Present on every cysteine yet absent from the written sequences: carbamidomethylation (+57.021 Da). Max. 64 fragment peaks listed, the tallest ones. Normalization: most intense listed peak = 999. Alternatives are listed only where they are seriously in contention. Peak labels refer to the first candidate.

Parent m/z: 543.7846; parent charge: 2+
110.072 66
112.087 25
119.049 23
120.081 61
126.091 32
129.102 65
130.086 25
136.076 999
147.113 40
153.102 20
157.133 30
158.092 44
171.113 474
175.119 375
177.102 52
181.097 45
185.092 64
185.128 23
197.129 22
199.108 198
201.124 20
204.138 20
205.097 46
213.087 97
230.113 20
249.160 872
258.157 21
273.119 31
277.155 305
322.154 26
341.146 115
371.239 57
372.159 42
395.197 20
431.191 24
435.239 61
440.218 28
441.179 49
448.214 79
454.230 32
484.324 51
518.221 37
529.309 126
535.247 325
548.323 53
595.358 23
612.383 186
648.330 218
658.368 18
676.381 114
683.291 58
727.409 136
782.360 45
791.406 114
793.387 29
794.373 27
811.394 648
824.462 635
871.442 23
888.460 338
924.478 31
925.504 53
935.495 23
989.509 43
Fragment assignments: {"y1": 175.119, "y2": 322.154, "y3": 435.239, "y4": 548.323, "y5": 676.381, "y6": 791.406, "y7": 888.460, "y8": 989.509, "b2": 199.108, "y1-NH3": 158.092, "y2-CH4SO": 258.157, "y3-CH4SO": 371.239, "y4-CH4SO": 484.324, "y5-CH4SO": 612.383, "y6-CH4SO": 727.409, "y7-CH4SO": 824.462, "y7-NH3": 871.442, "y8-CH4SO": 925.504, "b2-H2O": 181.097, "a2": 171.113, "int PDQ": 341.146, "int PDQI": 454.230, "R-NH3 immonium": 112.087}
ID: PTPDQILM[+15.9949]R
Reliability: 99%
Next best: n/a
Calculated monoisotopic mass: 1085.5539 Da
Precursor error: +0.7 ppm
Matched intensity: 40%
Measured neutral mass: 1085.555 Da
Residues whose order the peaks leave open: none

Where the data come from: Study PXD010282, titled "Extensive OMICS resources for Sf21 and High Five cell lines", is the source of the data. The study's record names Spodoptera frugiperda and Trichoplusia ni. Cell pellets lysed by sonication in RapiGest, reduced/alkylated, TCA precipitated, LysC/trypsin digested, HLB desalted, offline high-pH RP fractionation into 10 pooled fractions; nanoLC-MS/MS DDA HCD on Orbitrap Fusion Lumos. Recorded for this sample: strain: Sf21; material: cells; extract: tryptic peptides, high pH reversed-phase prefractionated; method: MaxQuant Andromeda peak list, HCD FTMS. The sample was digested using trypsin. Multiply charged fragments may be listed at their singly charged m/z, since the data were charge-deconvoluted.